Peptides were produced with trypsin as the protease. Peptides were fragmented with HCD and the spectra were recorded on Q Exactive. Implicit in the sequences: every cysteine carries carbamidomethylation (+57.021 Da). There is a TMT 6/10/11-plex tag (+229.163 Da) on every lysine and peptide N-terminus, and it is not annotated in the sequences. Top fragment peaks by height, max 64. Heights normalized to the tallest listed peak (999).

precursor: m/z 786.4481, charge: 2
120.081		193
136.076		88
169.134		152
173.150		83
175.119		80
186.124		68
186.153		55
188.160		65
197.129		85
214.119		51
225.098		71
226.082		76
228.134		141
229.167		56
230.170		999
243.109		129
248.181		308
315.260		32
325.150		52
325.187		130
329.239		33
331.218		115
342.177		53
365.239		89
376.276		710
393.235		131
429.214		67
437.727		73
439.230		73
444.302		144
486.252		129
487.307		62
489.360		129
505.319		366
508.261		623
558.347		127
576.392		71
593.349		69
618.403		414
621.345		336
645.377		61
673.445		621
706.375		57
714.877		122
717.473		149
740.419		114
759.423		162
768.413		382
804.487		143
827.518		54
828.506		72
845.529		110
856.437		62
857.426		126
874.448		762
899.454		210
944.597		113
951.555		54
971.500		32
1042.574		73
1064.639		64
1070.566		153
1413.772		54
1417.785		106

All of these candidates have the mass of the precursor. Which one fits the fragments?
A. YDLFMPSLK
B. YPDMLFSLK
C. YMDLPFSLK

Option A, YDLFMPSLK. Matched b and y fragment ions: 12 for A, 4 for B and 4 for C.

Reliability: highly likely, 95%
Marked peaks: {"376.276": "y1 +K", "489.360": "y2 +L", "576.392": "y3 +S", "673.445": "y4 +P", "804.487": "y5 +M", "951.555": "y6 +F", "1064.639": "y7 +L", "393.235": "b1 +Y", "508.261": "b2 +D", "621.345": "b3 +L", "768.413": "b4 +F", "899.454": "b5 +M", "365.239": "a1", "593.349": "a3", "740.419": "a4", "429.214": "int(MPSL)", "120.081": "imm(F)", "136.076": "imm(Y)", "230.170": "tag ion"}